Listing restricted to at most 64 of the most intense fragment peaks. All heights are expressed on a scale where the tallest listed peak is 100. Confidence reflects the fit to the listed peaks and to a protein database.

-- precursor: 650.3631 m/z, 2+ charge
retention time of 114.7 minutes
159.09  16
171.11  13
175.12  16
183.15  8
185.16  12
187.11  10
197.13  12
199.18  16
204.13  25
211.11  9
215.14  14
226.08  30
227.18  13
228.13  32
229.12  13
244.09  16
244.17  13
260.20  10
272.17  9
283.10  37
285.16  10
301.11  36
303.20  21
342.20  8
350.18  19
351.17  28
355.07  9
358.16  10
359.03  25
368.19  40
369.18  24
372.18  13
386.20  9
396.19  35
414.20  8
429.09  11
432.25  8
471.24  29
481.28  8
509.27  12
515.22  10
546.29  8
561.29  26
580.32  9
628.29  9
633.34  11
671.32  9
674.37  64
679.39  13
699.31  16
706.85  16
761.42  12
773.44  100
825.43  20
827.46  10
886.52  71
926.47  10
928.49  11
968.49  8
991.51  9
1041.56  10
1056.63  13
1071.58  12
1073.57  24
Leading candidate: ENGLIVIEEVGK, near certain, 99%
Modifications: none; Formula: C57H98N14O20; Precursor mass error: +2.7 ppm; Share of listed intensity explained: 55%; Backbone bonds with an ion: 9 of 11; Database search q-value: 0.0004; Protein: ATP phosphoribosyltransferase (hisG, O67543); Residues: 163-174; Protein's organism: Aquifex aeolicus; Precursor neutral mass: 1298.712 Da; Order not shown by the fragments: E1-N2, G11-K12
Peak assignments: 204.13 [y2] | 303.20 [y3] | 432.25 [y4] | 561.29 [y5] | 674.37 [y6] | 773.44 [y7] | 886.52 [y8] | 1056.63 [y10] | 244.09 [b2] | 301.11 [b3] | 414.20 [b4] | 187.11 [y2-NH3] | 226.08 [b2-H2O] | 283.10 [b3-H2O] | 396.19 [b4-H2O] | 509.27 [b5-H2O] | 386.20 [a4] | 171.11 [internal GL] | 199.18 [internal LI-CO] | 211.11 [internal EV-H2O] | 227.18 [internal LI] | 229.12 [internal EV] | 285.16 [internal NGL] | 342.20 [internal VIE] | 358.16 [internal EEV] | 372.18 [internal IEE] | 471.24 [internal VIEE]

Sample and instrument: The biological source of the sample is Aquifex aeolicus. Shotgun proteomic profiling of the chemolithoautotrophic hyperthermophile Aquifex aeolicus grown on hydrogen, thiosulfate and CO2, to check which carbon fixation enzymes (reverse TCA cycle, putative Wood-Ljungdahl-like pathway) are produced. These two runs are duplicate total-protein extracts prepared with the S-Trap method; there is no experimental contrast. Experimental condition: strain: VF5; material: cells; medium: SME mineral medium with thiosulfate under H2/CO2; time: late exponential phase; extract: total protein extract (5% SDS), S-Trap digestion. The protease used was trypsin. Instrument: Q Exactive; fragmentation: HCD.